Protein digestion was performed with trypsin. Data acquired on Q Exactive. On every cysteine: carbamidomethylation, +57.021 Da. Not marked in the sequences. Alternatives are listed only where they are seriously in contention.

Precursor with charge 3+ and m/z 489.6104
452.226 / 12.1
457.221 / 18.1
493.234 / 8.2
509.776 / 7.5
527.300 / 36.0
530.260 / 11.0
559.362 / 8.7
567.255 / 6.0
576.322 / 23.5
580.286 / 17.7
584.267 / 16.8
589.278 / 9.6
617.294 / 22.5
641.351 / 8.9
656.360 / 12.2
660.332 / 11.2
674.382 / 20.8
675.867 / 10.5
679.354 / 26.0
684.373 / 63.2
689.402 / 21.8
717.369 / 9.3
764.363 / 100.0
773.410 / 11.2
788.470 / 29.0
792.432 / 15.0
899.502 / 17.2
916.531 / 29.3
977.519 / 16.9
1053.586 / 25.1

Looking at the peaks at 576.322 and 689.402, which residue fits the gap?
They sit 113.080 apart, and that matches leucine or isoleucine (L/I) (residue mass 113.084).

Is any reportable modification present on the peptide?
No reportable modification.

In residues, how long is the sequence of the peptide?
13 amino acid residues.

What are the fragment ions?
684.373 [y12 2+] | 527.300 [y9 2+] | 916.531 [y8] | 788.470 [y7] | 679.354 [b6] | 1053.586 [y9] | 576.322 [y5] | 689.402 [y6] | 899.502 [y8-NH3] | 452.226 [internal SNIH] | 675.867 [y12-NH3 2+]

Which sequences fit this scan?
1) VSNIHQVIGQMIK - very strong

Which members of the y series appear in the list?
y5, y6, y7, y8, y9 and y12.

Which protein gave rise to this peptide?
Pentatricopeptide repeat-containing protein At1g74850, chloroplastic (PTAC2, Q9S7Q2), residues 628 to 640; number of other genes with the same peptide: 1.

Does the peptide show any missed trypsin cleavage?
Count: 0.

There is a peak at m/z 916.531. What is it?
The annotation at m/z 916.531 is y8, which stands for the last 8 residues (QVIGQMIK), charge 1+.